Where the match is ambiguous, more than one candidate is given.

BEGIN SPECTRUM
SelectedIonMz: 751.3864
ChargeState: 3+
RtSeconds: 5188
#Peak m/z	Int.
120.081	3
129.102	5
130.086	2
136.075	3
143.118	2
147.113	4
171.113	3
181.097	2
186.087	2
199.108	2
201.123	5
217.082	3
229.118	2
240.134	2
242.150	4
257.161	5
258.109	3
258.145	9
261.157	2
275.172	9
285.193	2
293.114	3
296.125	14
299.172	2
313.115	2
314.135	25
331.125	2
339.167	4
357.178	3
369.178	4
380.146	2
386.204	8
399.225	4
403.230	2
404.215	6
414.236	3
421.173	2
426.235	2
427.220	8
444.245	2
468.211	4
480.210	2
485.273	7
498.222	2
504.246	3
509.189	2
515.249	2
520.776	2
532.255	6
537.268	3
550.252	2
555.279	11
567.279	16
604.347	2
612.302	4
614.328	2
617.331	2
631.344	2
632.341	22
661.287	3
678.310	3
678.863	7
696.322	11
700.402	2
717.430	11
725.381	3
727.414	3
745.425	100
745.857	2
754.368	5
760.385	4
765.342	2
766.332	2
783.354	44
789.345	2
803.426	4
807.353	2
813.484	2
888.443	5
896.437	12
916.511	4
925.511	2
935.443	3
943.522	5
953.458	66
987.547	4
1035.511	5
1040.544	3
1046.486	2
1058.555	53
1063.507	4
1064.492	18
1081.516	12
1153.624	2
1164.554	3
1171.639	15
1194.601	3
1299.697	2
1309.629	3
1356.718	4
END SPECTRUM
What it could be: {"KGVEAFIPTDLQGLSEYEQK": "very high"}
PTMs: none
Elemental formula: C101H158N24O34
Error: +0.1 ppm
Backbone bonds with an ion: 16 of 19
Measured neutral mass: 2251.137 Da
Order not shown by the fragments: K1-V3, P8-T9
Annotation:
| m/z | ion |
|---|---|
| 120.08 | F immonium |
| 129.10 | y1-H2O |
| 130.09 | y1-NH3 |
| 136.08 | Y immonium |
| 143.12 | internal-GL-CO |
| 147.11 | y1 |
| 171.11 | internal-GL |
| 186.09 | internal-QG |
| 199.11 | b4-NH3++ |
| 201.12 | internal-LS |
| 217.08 | internal-TD |
| 229.12 | internal-VE |
| 242.15 | internal-LQ |
| 257.16 | y2-H2O |
| 258.11 | internal-EQ |
| 258.15 | y2-NH3 |
| 275.17 | y2 |
| 285.19 | b3 |
| 293.11 | internal-EY |
| 296.13 | internal-PTD-H2O |
| 299.17 | internal-LQG |
| 314.14 | internal-PTD |
| 357.18 | internal-DLQ |
| 380.15 | internal-SEY |
| 386.20 | y3-H2O |
| 404.22 | y3 |
| 414.24 | b4 |
| 421.17 | internal-YEQ |
| 427.22 | internal-IPTD |
| 485.27 | b5 |
| 509.19 | internal-SEYE |
| 520.78 | b10-H2O++ |
| 532.26 | y9-H2O++ |
| 550.25 | y4-NH3 |
| 555.28 | internal-PTDLQ |
| 567.28 | y4 |
| 604.35 | a6 |
| 612.30 | internal-PTDLQG |
| 614.33 | b6-H2O |
| 632.34 | b6 |
| 678.31 | y5-H2O |
| 678.86 | b13++ |
| 696.32 | y5 |
| 717.43 | a7 |
| 727.41 | b7-H2O |
| 745.43 | b7 |
| 745.86 | y13-NH3++ |
| 754.37 | y13++ |
| 765.34 | y6-H2O |
| 766.33 | y6-NH3 |
| 783.35 | y6 |
| 896.44 | y7 |
| 925.51 | b9-H2O |
| 935.44 | y8-H2O |
| 943.52 | b9 |
| 953.46 | y8 |
| 1040.54 | b10-H2O |
| 1058.56 | b10 |
| 1063.51 | y9-H2O |
| 1064.49 | y9-NH3 |
| 1081.52 | y9 |
| 1153.62 | b11-H2O |
| 1171.64 | b11 |
| 1194.60 | y10 |
| 1299.70 | b12 |
| 1309.63 | y11 |
| 1356.72 | b13 |

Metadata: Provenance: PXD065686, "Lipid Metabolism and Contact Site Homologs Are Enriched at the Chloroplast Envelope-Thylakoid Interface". The origin of the sample is Lathyrus oleraceus. Sample details: material: chloroplast membrane fraction; extract: sucrose gradient membrane fraction, in-gel tryptic digest. The sample was digested using trypsin. Acquired on Orbitrap Eclipse.